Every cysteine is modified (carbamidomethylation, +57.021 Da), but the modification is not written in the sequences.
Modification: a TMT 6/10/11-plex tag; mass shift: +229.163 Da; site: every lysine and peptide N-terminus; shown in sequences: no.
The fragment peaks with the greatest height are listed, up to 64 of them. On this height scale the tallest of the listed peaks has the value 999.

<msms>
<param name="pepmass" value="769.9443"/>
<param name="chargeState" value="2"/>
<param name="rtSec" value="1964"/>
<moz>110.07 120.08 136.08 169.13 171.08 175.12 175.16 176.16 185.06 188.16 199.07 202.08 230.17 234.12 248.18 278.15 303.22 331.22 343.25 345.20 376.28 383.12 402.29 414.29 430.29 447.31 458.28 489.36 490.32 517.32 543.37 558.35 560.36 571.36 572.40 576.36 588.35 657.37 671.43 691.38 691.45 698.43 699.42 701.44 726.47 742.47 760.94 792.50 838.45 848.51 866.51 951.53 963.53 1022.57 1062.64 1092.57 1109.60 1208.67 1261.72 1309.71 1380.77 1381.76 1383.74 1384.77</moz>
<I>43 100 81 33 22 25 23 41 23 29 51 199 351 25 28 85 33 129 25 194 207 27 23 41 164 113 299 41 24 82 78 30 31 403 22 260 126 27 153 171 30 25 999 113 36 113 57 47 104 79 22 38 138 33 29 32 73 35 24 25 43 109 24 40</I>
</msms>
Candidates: {"TVSAIFN(+0.98)EAK": "very strong, 99%"}
Modified residues: deamidation on N7 | Elemental formula: C64[13C]8H117N13[15N]2O21 | Theoretical neutral mass: 1537.8758 Da | Precursor mass error: -1.1 ppm | Intensity explained: 39% | Cleavages seen: 9 of 9 | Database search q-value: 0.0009 | Precursor neutral mass: 1537.874 Da
Explained peaks: 120.08 (imm F) | 230.17 (cleaved tag) | 303.22 (a1) | 331.22 (b1) | 376.28 (y1) | 402.29 (a2) | 430.29 (b2) | 447.31 (y2) | 517.32 (b3) | 558.35 (y3-H2O) | 576.36 (y3) | 691.38 (y4) | 701.44 (b5) | 760.94 (parent-H2O 2+) | 838.45 (y5) | 848.51 (b6) | 951.53 (y6) | 963.53 (b7) | 1022.57 (y7) | 1092.57 (b8) | 1109.60 (y8) | 1208.67 (y9)

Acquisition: Species of origin: Chryseobacterium sp. P567. Sample details: strain: WX1; material: cells; time: 24 h; medium: doxycycline degradation medium. Proteins were proteolysed with trypsin. MS2 spectra: HCD, acquired on Orbitrap Exploris 480.